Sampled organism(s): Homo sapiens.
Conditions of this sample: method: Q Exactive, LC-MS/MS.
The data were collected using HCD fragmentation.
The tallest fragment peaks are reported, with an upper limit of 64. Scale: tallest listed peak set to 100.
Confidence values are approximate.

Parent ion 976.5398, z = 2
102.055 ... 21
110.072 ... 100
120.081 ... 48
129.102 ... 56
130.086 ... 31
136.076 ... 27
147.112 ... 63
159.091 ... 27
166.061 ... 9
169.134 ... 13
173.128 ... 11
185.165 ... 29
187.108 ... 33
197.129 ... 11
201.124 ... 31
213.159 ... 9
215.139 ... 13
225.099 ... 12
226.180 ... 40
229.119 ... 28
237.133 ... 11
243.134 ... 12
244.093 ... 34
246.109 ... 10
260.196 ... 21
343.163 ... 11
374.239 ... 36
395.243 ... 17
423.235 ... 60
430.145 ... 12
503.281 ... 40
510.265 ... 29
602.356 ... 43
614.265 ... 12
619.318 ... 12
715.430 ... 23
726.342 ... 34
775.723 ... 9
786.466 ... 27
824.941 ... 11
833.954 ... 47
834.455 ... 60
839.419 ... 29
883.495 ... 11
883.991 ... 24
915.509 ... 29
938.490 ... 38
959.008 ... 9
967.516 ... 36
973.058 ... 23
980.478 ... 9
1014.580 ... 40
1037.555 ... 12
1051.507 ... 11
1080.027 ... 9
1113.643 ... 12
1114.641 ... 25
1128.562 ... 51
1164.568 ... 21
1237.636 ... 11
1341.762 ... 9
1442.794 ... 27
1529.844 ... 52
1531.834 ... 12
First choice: SVVHSTDLVVEAIVENLK
Confidence: 99%
PTMs: none | Precursor error: +1.2 ppm | Share of listed intensity explained: 72% | Cleavages seen: 16 of 17 | Taxon: Homo sapiens | Precursor neutral mass: 1951.065 Da
Peak annotations: 147.112 y1 | 260.196 y2 | 374.239 y3 | 503.281 y4 | 602.356 y5 | 715.430 y6 | 786.466 y7 | 915.509 y8 | 1014.580 y9 | 1113.643 y10 | 1341.762 y12 | 1442.794 y13 | 1529.844 y14 | 833.954 y15 2+ | 883.495 y16 2+ | 187.108 b2 | 423.235 b4 | 510.265 b5 | 726.342 b7 | 839.419 b8 | 938.490 b9 | 1037.555 b10 | 1237.636 b12 | 619.318 b12 2+ | 129.102 y1-H2O | 130.086 y1-NH3 | 824.941 y15-H2O 2+ | 967.516 p-H2O 2+ | 185.165 int LV-CO | 201.124 int DL-CO | 213.159 int LV | 225.099 int HS | 229.119 int DL | 237.133 int VH | 244.093 int EN | 343.163 int VEN | 102.055 immonium E | 110.072 immonium H | 834.455 y15 2+ M+1